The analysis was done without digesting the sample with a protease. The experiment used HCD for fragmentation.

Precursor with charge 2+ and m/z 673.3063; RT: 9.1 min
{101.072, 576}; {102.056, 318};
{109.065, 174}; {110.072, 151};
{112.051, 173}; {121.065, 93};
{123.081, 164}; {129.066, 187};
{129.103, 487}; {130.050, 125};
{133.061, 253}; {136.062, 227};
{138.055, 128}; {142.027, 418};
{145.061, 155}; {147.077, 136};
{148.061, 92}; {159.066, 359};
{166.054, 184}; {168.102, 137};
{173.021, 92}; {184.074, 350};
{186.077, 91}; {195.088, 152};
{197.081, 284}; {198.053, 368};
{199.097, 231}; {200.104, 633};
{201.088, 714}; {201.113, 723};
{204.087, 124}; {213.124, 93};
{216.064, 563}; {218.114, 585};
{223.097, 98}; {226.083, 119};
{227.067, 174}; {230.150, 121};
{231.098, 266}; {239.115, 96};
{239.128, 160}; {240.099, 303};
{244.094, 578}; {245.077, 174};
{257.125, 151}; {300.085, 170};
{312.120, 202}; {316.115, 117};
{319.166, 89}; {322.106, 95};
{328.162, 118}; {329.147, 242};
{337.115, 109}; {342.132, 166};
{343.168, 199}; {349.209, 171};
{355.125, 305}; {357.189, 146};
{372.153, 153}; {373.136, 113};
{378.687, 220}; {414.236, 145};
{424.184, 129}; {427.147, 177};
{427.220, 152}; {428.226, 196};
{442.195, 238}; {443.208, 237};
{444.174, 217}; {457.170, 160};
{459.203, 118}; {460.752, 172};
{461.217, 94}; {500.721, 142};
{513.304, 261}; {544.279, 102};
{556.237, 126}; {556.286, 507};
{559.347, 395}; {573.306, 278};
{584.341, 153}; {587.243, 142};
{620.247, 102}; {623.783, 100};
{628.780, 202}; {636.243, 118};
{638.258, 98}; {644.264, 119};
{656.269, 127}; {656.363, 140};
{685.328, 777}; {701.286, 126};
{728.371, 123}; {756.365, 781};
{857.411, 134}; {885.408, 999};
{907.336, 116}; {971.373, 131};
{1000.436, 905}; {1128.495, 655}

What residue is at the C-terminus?
Alanine (A).

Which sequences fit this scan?
1) RAEAQEAEDQQA	0.99

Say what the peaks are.
101.072 Imm-Q; 102.056 Imm-E; 200.104 y2-18; 201.088 y2-17; 218.114 y2; 316.115 int. AED; 328.162 y3-18; 329.147 y3-17; 343.168 b6^2; 355.125 int. EDQ-18; 357.189 b3; 372.153 int. DQQ; 373.136 int. EDQ; 378.687 b7^2; 428.226 b4; 443.208 b8^2; 444.174 y4-17; 500.721 b9^2; 556.237 b10-17^2; 556.286 b5; 628.780 b11^2; 685.328 b6; 728.371 a7; 756.365 b7; 857.411 a8; 885.408 b8; 1000.436 b9; 1128.495 b10

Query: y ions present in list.
y2.

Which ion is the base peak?
The peak at m/z 885.408 is the ion b8, which here means the first 8 residues (RAEAQEAE), charge 1+.

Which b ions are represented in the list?
b3, b4, b5, b6, b7, b8, b9, b10 and b11.